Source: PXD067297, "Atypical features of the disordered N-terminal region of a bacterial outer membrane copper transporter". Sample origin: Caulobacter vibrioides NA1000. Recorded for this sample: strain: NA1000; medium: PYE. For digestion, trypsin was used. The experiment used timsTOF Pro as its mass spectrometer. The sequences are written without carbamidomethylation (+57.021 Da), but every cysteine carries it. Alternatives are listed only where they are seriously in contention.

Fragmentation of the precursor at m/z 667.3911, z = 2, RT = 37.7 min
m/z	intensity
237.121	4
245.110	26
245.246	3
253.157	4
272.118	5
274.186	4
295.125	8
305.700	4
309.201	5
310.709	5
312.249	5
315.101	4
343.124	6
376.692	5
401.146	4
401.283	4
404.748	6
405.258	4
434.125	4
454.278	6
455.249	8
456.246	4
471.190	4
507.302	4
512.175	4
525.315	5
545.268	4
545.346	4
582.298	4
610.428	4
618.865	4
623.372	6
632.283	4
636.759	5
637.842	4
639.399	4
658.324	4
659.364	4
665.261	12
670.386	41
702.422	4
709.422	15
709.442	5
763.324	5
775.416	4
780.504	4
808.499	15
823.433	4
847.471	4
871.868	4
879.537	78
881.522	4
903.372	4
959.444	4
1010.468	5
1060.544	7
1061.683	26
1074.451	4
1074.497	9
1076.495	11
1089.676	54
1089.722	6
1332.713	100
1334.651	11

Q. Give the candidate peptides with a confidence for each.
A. IRPSAIAVAPIPE
Estimated confidence: 98%

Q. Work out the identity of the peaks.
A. 245.110 = y2+, 404.748 = b8++, 454.278 = b4+, 455.249 = y4+, 507.302 = b5-H2O+, 525.315 = b5+, 545.346 = b11++, 709.442 = b7+, 780.504 = a8+, 808.499 = b8+, 879.537 = b9+, 1061.683 = a11+, 1089.676 = b11+

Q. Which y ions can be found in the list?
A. y2 and y4.

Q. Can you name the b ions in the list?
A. b4, b5, b7, b8, b9 and b11.

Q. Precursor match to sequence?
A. By calculation the m/z is 667.3955, which means an error of -6.7 ppm.